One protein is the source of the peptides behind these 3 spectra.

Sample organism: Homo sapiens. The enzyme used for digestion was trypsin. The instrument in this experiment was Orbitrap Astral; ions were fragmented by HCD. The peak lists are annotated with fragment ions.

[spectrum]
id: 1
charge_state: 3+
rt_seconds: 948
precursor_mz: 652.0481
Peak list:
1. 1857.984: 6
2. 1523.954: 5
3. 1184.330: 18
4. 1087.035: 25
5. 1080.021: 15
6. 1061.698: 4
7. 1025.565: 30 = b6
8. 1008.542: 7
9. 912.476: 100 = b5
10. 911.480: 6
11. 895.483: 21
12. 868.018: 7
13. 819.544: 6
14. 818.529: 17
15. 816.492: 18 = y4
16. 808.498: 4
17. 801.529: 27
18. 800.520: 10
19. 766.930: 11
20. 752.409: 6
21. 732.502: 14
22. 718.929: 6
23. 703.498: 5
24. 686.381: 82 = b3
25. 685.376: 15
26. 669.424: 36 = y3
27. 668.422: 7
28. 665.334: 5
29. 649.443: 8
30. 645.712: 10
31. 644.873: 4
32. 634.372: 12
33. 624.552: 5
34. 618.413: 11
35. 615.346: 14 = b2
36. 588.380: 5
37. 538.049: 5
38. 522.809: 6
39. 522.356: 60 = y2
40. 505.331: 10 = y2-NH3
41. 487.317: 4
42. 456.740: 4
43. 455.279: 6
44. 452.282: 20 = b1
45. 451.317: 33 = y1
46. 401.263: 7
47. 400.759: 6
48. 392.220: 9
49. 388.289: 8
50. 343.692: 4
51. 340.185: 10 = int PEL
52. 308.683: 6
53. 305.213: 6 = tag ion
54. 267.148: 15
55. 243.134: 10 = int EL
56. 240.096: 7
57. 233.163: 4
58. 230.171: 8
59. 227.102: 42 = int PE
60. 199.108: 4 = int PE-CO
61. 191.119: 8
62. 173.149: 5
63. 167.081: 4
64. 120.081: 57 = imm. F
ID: [TMTpro]-FYAPELLFFAK[TMTpro] (99%)

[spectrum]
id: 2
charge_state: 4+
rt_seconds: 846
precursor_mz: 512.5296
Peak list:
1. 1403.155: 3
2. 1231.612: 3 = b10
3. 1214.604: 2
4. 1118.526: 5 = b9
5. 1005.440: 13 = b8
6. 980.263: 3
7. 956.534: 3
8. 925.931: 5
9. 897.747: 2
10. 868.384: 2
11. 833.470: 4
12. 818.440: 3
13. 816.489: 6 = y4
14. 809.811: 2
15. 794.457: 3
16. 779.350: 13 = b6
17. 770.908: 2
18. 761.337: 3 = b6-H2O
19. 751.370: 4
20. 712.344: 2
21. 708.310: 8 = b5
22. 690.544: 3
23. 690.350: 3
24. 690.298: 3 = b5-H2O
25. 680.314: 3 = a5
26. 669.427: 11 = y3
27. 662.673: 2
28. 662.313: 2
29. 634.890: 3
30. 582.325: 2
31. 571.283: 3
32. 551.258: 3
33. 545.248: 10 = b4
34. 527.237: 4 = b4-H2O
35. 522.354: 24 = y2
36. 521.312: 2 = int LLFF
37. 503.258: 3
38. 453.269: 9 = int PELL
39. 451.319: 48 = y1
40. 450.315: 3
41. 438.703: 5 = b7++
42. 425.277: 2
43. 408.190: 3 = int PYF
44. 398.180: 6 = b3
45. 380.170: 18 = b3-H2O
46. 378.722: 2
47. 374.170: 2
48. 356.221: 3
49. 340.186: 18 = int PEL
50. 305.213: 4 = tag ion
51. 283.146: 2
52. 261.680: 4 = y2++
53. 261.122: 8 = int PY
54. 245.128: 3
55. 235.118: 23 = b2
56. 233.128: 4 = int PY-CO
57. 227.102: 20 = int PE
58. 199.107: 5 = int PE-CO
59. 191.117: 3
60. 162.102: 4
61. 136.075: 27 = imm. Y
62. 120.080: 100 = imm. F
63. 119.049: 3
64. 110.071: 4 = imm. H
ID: HPYFYAPELLFFAK[TMTpro] (99%)

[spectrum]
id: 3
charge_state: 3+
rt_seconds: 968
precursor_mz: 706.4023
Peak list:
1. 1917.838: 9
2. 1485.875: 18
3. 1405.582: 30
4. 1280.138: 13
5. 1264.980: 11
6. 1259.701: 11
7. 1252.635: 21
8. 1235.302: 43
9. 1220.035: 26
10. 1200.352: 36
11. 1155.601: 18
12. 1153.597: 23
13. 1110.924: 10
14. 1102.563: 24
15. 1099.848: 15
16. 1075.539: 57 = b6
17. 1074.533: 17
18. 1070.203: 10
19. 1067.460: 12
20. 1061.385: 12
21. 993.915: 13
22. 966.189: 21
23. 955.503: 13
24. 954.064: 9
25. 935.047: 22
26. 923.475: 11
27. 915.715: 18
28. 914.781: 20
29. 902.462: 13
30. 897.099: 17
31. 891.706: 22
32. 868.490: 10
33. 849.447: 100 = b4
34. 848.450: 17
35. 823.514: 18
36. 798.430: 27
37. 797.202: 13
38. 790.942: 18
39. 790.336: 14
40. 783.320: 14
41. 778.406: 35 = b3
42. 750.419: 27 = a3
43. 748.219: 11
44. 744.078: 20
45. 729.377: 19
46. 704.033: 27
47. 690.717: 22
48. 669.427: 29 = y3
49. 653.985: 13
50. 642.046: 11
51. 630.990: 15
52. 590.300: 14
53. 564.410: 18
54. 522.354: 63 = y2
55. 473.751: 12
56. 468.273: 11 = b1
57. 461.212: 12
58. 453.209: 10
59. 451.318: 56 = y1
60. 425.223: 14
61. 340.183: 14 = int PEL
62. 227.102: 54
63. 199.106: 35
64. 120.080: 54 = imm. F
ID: [TMTpro]-YFYAPELLFFAK[TMTpro] (99%)

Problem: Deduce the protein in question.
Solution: Albumin (ALB, P02768).

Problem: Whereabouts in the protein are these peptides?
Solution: HPYFYAPELLFFAK (170-183), YFYAPELLFFAK (172-183), FYAPELLFFAK (173-183).

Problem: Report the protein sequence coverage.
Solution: Together they cover 14 out of 609 residues (2%).